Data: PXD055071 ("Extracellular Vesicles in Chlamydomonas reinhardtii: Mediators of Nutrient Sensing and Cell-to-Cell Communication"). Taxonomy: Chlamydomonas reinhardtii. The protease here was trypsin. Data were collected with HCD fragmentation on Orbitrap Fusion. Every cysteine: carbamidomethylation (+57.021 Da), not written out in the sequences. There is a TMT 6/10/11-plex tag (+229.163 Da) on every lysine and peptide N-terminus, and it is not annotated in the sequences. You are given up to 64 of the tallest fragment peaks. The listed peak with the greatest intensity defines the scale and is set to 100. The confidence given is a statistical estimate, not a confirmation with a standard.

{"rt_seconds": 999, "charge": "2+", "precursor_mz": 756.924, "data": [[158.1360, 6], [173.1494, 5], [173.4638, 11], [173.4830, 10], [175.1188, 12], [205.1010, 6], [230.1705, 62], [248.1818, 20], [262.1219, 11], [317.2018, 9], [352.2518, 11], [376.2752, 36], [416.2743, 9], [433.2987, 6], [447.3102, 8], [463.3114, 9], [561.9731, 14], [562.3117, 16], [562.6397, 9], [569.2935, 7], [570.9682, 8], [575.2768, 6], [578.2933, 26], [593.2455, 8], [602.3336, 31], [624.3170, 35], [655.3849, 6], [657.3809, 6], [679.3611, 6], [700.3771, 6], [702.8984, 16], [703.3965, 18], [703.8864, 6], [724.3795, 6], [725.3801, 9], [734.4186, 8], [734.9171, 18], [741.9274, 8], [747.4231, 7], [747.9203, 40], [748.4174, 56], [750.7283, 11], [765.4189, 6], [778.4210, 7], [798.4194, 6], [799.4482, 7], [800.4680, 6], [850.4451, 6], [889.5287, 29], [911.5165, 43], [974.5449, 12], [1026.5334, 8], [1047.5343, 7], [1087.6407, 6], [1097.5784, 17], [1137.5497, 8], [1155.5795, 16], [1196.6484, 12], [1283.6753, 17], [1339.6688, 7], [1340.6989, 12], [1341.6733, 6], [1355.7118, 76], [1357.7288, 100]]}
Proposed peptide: SVADLANTNK with a sodium ion in place of a proton (+21.982 Da) (unlocalised) (probable)
Measured neutral mass: 1511.833 Da
Fragment matches: 230.1705 (cleaved tag); 317.2018 (b(1)); 376.2752 (y(1)); 416.2743 (b(2)); 624.3170 (b(4)); 747.9203 (parent-H2O 2+); 748.4174 (parent-NH3 2+); 889.5287 (y(6)); 1026.5334 (y(7)); 1097.5784 (y(8)); 1137.5497 (b(9)); 1196.6484 (y(9))